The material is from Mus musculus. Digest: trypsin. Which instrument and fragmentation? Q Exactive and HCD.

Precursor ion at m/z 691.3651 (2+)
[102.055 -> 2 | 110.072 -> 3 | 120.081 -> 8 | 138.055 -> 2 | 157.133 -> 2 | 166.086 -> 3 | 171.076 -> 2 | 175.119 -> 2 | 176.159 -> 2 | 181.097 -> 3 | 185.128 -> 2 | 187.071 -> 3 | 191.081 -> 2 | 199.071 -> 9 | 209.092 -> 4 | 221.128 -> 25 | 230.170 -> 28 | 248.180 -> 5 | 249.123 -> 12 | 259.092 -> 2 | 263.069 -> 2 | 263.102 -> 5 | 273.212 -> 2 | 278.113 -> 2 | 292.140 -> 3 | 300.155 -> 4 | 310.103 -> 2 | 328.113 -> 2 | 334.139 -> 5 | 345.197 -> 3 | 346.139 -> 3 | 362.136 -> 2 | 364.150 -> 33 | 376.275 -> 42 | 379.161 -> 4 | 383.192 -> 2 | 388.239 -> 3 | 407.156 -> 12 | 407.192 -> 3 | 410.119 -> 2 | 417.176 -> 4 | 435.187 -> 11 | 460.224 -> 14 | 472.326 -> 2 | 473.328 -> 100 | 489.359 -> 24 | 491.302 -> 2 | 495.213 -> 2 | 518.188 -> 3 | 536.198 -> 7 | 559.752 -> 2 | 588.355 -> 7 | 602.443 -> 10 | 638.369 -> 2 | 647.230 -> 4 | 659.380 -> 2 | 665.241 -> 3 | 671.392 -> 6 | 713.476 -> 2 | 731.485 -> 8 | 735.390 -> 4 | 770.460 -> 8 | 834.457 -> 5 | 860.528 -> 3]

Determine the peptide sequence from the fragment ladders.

At charge 2+, a precursor m/z of 691.3651 gives a neutral mass of 1380.716 Da.

The y-ion series, read from the C-terminus, with a start of 19.018 (water plus a proton):
y1 376.275: +357.257 = K(+229.16)
y2 473.328: +97.053 = P
y3 588.355: +115.027 = D
y4 735.390: +147.035 = M(+15.99)
y5 834.457: +99.067 = V
Gap between the last y ion and the whole peptide (MH+): 547.27 = a stretch that the mass alone does not identify

The b series goes from the N-terminus, and its starting value is a proton (1.007):
b2 249.123: +248.116 = a gap that could be F + T
b3 364.150: +115.027 = D
b4 435.187: +71.037 = A

From b 435.187, y 834.457 and the neutral mass: 113.09 = L/I

Combined: {248.116}DALVM(+15.99)DPK(+229.16). These steps give only the mass of each gap. L stands for leucine or isoleucine, which have the same mass.

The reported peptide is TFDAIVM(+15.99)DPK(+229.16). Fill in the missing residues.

248.116: TF, 248.116 by calculation
Calculated mass 1380.716 Da; observed 1380.716 Da.

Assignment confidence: 0.99
Assigned peaks:
376.275,y1
473.328,y2
588.355,y3
735.390,y4
834.457,y5
249.123,b2
364.150,b3
435.187,b4
671.392,y4-CH4SO
770.460,y5-CH4SO
346.139,b3-H2O
417.176,b4-H2O
221.128,a2
407.192,a4
157.133,internal-AI-CO
185.128,internal-AI
187.071,internal-DA
263.069,internal-M(+15.99)D
263.102,internal-FD
300.155,internal-DAI
334.139,internal-FDA
362.136,internal-VM(+15.99)D
120.081,F immonium
230.170,whole tag